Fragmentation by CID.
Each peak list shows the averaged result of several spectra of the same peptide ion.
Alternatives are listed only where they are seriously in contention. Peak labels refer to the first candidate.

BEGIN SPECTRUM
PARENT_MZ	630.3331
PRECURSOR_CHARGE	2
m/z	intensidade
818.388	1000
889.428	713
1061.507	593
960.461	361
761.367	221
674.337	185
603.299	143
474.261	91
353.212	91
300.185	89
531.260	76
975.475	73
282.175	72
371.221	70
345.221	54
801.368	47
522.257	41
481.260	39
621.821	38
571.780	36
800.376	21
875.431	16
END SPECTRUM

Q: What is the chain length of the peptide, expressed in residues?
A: 13 amino acid residues.

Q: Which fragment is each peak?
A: 282.175 -> b3-H2O | 300.185 -> b3 | 345.221 -> y3 | 353.212 -> b4-H2O | 371.221 -> b4 | 474.261 -> y4 | 522.257 -> y11-H2O^2 | 531.260 -> y11^2 | 571.780 -> y12-H2O^2 | 603.299 -> y5 | 674.337 -> y6 | 761.367 -> y7 | 800.376 -> y8-H2O | 801.368 -> y8-NH3 | 818.388 -> y8 | 889.428 -> y9 | 960.461 -> y10 | 1061.507 -> y11

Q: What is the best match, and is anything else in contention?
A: VVTAAGSAEEAVR (very high)